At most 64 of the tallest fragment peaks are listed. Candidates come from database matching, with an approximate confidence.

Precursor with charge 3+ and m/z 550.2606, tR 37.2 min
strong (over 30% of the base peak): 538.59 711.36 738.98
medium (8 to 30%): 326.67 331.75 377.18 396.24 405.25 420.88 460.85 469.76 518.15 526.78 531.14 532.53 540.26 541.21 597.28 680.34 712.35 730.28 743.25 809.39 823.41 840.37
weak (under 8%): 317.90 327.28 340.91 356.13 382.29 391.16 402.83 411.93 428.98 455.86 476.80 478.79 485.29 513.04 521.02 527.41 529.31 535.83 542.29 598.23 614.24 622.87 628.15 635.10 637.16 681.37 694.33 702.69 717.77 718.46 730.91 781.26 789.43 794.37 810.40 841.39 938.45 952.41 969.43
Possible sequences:
1. ATAHWLEENGYTEK (confidence 99%)
Cleavages seen: 8 of 13 | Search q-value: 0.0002
Fragment ions: 377.18 = y3; 540.26 = y4; 597.28 = y5; 711.36 = y6; 840.37 = y7; 420.88 = y7++; 969.43 = y8; 485.29 = y8++; 738.98 = y12++; 789.43 = y13++; 680.34 = b6; 809.39 = b7; 405.25 = b7++; 938.45 = b8; 469.76 = b8++; 396.24 = b7-H2O++; 460.85 = b8-H2O++; 526.78 = b9++ or y13+++; 598.23 = y5 isotope; 681.37 = b6 isotope; 712.35 = y6 isotope; 810.40 = b7 isotope; 841.39 = y7 isotope

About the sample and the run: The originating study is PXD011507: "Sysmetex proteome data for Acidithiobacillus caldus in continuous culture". The sample comes from Acidithiobacillus caldus. Sample conditions: strain: DSM 8584; genome: GCF_000175575.2; setting: axenic continuous culture, 38 °C; medium: Mackintosh basal salt medium with 5 mM potassium tetrathionate, pH 2.0. For digestion, trypsin was used. Mass spectrometer LTQ Orbitrap Elite, fragmentation CID. Fragment masses are of low resolution, good to about 0.5 m/z.